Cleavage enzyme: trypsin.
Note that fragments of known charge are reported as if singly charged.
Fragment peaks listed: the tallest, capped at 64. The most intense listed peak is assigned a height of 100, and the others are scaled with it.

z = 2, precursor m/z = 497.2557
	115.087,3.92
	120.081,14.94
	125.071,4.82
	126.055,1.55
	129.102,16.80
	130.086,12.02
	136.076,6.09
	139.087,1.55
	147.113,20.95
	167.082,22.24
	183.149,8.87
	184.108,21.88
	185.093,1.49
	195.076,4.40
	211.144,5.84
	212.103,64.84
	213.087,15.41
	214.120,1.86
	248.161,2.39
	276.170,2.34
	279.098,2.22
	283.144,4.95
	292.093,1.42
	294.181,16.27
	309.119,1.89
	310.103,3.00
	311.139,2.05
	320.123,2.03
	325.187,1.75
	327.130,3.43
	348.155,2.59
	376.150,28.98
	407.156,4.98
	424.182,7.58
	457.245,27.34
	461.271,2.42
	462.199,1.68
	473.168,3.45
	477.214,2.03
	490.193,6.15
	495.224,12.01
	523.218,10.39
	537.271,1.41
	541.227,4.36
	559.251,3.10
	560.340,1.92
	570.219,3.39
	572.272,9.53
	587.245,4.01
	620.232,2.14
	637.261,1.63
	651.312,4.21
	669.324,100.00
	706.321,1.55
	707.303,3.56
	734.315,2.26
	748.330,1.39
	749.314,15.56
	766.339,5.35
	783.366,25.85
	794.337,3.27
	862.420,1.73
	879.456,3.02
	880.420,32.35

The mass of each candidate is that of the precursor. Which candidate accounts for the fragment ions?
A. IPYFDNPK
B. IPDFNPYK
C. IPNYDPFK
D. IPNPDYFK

Candidate D. Count of matched b and y ions: 4 for A, 4 for B, 7 for C and 10 for D.

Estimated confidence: almost certain, 99%
Peak annotations: 120.08 (F immonium) | 129.10 (y(1)-H2O) | 130.09 (y(1)-NH3) | 136.08 (Y immonium) | 147.11 (y(1)) | 183.15 (a(2)) | 184.11 (int PN-CO) | 185.09 (int PD-CO) | 211.14 (b(2)) | 212.10 (int PN) | 213.09 (int PD) | 276.17 (y(2)-H2O) | 279.10 (int DY) | 283.14 (int YF-CO) | 294.18 (y(2)) | 311.14 (int YF) | 325.19 (b(3)) | 327.13 (int NPD) | 376.15 (int PDY) | 424.18 (int PNPD) | 457.25 (y(3)) | 490.19 (int NPDY) | 523.22 (int PDYF) | 537.27 (b(5)) | 572.27 (y(4)) | 587.25 (int PNPDY) | 651.31 (y(5)-H2O) | 669.32 (y(5)) | 734.32 (int PNPDYF) | 766.34 (y(6)-NH3) | 783.37 (y(6)) | 880.42 (y(7))